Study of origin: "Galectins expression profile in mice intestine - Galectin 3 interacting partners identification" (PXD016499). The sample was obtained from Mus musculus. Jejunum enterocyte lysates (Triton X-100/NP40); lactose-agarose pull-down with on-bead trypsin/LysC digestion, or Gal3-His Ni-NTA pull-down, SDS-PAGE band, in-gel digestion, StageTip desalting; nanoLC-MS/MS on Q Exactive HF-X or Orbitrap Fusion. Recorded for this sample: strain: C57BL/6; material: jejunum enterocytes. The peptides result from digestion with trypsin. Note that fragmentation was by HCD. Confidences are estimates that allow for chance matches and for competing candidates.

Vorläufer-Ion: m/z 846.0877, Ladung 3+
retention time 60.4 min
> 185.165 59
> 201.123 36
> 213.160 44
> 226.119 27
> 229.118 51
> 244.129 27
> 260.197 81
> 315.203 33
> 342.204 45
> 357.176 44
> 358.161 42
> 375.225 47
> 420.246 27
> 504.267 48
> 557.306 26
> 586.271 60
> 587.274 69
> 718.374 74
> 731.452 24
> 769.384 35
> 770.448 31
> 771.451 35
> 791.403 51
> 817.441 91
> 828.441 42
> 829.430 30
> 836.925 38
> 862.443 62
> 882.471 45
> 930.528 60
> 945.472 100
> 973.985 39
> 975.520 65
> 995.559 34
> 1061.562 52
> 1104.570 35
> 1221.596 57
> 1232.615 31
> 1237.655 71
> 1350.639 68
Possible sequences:
1) VLTEM[+15.9949]GPPYATQQELASFHSVSK 90%
Elemental formula: C112H174N28O37S
Theoretical neutral mass: 2535.2315 Da
Error: +3.8 ppm
Cleavages seen: 10 of 22
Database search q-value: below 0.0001
Source protein: Alanine aminotransferase 1 (Gpt, Q8QZR5)
Protein's organism: Mus musculus
Assignments: 945.472 y17++, 975.520 y9, 862.443 y8, 185.165 a2, 791.403 y7, 213.160 b2, 973.985 y18++, 1104.570 y10, 315.203 y3-H2O, 1232.615 y11, 420.246 y4, 557.306 y5